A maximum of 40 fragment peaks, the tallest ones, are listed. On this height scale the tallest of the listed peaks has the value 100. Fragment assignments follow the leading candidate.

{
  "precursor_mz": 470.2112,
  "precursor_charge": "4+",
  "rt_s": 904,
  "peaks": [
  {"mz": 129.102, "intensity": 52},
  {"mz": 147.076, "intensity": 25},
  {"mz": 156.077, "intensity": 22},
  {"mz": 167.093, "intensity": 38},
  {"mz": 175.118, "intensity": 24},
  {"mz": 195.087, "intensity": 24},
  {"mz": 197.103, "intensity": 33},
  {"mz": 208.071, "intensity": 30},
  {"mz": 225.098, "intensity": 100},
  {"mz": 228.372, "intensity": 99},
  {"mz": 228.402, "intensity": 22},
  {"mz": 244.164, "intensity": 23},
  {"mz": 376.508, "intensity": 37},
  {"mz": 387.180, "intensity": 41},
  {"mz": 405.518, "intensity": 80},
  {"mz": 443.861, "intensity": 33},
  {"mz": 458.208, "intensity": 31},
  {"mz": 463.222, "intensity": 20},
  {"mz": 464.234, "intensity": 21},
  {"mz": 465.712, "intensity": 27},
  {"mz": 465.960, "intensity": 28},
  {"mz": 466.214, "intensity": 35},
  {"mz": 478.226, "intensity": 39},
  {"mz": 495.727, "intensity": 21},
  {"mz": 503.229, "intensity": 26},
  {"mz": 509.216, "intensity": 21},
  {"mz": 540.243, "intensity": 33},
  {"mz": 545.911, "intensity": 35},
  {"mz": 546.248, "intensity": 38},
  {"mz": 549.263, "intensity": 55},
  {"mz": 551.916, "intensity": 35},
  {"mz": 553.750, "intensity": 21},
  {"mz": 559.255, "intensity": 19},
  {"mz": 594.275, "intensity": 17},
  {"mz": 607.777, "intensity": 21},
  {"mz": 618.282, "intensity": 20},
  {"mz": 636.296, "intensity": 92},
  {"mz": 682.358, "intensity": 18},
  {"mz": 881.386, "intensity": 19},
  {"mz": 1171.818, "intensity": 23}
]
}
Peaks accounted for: 175.12 = y(1)+ +R, 478.23 = y(4)+ +ESS, 549.26 = y(5)+ +A, 636.30 = y(6)+ +S, 387.18 = y(7)++ +H, 466.21 = y(13)+++, 551.92 = y(15)+++ +QE, 225.10 = b(2)+ +SH, 443.86 = b(12)+++, 618.28 = y(6)-H2O+, 197.10 = a(2)+, 465.71 = p-H2O++++, 465.96 = p-NH3++++, 167.09 = HG-CO internal, 195.09 = HG internal
First choice: SHQEDRASHGHSAESSR
Posterior probability: 0.90
Alternatives: -
Modifications: none | Molecular formula: C72H112N30O30 | Matched intensity: 45% | Backbone bonds with an ion: 7 of 16 | Organism: Homo sapiens | Observed mass: 1876.816 Da | Residues whose order the peaks leave open: S1-H2, Q3-E4, D5-G10, E14-S16

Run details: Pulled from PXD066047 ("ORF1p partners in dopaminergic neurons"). The study covers Homo sapiens and Mus musculus. Experimental condition: material: differentiated dopaminergic neurons. The sample was digested using trypsin. Measured on Orbitrap Exploris 480 (HCD).